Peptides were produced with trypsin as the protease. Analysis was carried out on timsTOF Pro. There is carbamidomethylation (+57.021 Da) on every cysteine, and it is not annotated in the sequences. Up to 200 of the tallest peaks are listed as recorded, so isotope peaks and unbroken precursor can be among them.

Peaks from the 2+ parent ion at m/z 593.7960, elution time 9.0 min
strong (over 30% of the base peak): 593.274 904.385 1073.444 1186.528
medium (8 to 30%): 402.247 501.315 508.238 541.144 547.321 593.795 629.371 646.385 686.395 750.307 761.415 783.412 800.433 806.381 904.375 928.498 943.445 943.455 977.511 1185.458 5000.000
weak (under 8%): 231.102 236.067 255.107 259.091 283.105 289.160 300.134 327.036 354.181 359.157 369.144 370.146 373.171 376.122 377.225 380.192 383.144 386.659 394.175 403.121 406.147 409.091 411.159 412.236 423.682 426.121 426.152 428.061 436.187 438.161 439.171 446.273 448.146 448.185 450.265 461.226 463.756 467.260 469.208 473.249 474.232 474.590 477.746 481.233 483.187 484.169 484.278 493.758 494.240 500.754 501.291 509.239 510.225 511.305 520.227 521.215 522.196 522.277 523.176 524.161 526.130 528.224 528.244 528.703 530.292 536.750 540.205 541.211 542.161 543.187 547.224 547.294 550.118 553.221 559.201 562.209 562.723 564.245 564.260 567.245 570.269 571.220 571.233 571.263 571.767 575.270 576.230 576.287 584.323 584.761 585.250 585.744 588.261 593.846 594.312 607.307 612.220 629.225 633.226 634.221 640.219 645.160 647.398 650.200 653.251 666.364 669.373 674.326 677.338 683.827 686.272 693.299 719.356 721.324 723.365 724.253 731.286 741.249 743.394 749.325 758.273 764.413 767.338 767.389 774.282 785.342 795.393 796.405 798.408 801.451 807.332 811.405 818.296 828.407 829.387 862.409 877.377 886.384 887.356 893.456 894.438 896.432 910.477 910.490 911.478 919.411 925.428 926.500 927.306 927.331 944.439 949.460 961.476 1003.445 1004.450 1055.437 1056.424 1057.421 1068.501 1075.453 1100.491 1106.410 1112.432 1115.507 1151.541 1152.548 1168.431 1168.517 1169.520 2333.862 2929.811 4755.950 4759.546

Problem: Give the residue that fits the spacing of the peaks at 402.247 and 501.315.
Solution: The gap is 99.068, which matches valine (V), residue mass 99.068.

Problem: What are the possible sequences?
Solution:
#1 EEQNGQVINR - very strong

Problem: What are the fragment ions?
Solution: [(231.102, "a2"), (259.091, "b2"), (289.160, "y2"), (359.157, "a3"), (369.144, "b3-18"), (370.146, "b3-18 M+1"), (402.247, "y3"), (483.187, "b4-18"), (484.169, "b4-17"), (501.315, "y4"), (540.205, "b5-18"), (541.211, "b5-18 M+1"), (593.795, "prec^2"), (629.371, "y5"), (669.373, "y6-17"), (686.272, "b6"), (686.395, "y6"), (767.338, "b7-18"), (783.412, "y7-17"), (785.342, "b7"), (800.433, "y7"), (928.498, "y8")]
Likely interfering peptide: LEHEITQCR, charge 2, m/z 593.29; its peaks: b3 380.192, b4 509.239, y4 564.260, y5 677.338, b6 723.365, y6 806.381, y7 943.445